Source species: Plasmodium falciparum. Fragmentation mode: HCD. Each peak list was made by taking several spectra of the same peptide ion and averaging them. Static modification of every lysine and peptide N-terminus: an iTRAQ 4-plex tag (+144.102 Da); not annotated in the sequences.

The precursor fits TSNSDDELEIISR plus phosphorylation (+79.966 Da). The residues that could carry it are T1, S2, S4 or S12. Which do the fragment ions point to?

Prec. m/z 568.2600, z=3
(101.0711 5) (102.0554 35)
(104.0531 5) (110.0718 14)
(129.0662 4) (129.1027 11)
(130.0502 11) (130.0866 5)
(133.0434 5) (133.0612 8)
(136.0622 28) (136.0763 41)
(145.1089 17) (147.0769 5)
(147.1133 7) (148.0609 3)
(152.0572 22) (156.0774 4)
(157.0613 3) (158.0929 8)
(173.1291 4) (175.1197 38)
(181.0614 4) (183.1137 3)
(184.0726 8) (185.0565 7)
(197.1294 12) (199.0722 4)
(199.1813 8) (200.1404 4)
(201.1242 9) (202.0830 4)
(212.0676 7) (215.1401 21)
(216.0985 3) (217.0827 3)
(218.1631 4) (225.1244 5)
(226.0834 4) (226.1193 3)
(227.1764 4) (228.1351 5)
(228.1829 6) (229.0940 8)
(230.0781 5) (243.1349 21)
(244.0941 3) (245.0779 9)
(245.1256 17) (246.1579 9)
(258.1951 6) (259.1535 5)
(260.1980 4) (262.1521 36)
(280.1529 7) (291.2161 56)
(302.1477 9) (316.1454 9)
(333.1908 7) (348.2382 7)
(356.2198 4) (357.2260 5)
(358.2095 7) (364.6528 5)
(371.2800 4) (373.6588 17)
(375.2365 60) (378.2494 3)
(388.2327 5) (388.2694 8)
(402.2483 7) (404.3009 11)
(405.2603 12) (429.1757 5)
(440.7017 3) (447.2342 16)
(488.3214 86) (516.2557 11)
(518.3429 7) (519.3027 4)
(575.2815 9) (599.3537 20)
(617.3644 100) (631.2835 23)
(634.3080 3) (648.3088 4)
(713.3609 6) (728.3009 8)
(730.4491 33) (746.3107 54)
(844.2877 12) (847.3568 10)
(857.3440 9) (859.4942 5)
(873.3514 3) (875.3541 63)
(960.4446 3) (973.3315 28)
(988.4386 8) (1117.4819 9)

S4 is the site: TSNS[+79.9663]DDELEIISR. Localization to S4 is in line with b2+ at 333.1908 and b3+ at 447.2342; localization to S2 is not. A modification at S4 accounts for b1+ at 246.1579, b2+ at 333.1908 and b3+ at 447.2342, whereas one at T1 does not. The ions y3+ at 375.2365, y4+ at 488.3214 and y5+ at 617.3644 fit S4 and not S12.

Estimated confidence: confident
Peak identities: y1+ at 175.1197, y2+ at 262.1521, y3+ at 375.2365, y4+ at 488.3214, y5+ at 617.3644, y6+ at 730.4491, y7+ at 859.4942, b1+ at 246.1579, b2+ at 333.1908, b3+ at 447.2342, b6+ at 844.2877, b7+ at 973.3315, y1-NH3+ at 158.0929, y2-NH3+ at 245.1256, y3-H2O+ at 357.2260, y3-NH3+ at 358.2095, y5-H2O+ at 599.3537, b4-H3PO4+ at 516.2557, b5-H3PO4+ at 631.2835, b6-H3PO4+ at 746.3107, b7-H3PO4+ at 875.3541, b8-H3PO4+ at 988.4386, b9-H3PO4+ at 1117.4819, a1+ at 218.1631, int(IS-CO) at 173.1291, int(IS-H2O) at 183.1137, int(SN-H2O) at 184.0726, int(II-CO) at 199.1813, int(IS) at 201.1242, int(SN) at 202.0830, int(EL-CO) at 215.1401, int(DE-CO) at 217.0827, int(EL-H2O) at 225.1244, int(II) at 227.1764, int(EL) at 243.1349, int(DE) at 245.0779, int(LEI) at 356.2198, E immonium at 102.0554, intact tag at 145.1089